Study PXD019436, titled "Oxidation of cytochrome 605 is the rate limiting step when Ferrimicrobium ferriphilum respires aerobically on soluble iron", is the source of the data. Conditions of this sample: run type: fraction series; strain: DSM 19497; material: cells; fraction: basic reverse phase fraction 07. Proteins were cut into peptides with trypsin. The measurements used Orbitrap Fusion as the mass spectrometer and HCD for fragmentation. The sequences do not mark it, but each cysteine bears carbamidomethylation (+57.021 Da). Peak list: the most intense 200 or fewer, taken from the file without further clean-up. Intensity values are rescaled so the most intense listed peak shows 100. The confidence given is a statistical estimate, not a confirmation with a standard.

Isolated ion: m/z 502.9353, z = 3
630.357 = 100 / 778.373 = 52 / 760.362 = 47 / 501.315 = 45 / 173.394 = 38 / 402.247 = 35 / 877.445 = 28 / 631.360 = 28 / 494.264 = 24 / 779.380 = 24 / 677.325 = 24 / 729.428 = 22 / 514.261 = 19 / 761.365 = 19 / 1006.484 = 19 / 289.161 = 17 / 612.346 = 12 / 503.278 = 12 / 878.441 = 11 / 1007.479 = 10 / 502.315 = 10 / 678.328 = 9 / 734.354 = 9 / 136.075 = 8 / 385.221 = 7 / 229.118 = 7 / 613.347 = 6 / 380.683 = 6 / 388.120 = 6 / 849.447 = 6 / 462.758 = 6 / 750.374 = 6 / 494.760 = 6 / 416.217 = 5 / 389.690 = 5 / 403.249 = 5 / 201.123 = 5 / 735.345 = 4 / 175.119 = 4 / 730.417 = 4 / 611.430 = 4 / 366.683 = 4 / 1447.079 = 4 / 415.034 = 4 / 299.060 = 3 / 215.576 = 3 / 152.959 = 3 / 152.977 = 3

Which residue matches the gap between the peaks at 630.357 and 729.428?
The residue mass of valine (V) is 99.068, which matches the gap of 99.071.

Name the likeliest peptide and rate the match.
ERLDYTVEVLNR (very high)

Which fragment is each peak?
136.075 = immonium Y, 175.119 = y(1)+, 201.123 = int. TV, 229.118 = int. LD, 289.161 = y(2)+, 380.683 = b(6)-H2O++, 385.221 = y(3)-NH3+, 389.690 = b(6)++, 402.247 = y(3)+, 403.249 = y(3)+ isotope, 501.315 = y(4)+, 502.315 = y(4)+ isotope, 514.261 = b(4)+, 612.346 = y(5)-H2O+, 613.347 = y(5)-H2O+ isotope, 630.357 = y(5)+, 631.360 = y(5)+ isotope, 677.325 = b(5)+, 678.328 = b(5)+ isotope, 729.428 = y(6)+, 750.374 = a(6)+, 760.362 = b(6)-H2O+, 761.365 = b(6)-H2O+ isotope, 778.373 = b(6)+, 779.380 = b(6)+ isotope, 849.447 = a(7)+, 877.445 = b(7)+, 878.441 = b(7)+ isotope, 1006.484 = b(8)+, 1007.479 = b(8)+ isotope

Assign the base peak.
That's y(5)+ at m/z 630.357, in other words the last 5 residues (EVLNR), charge 1+.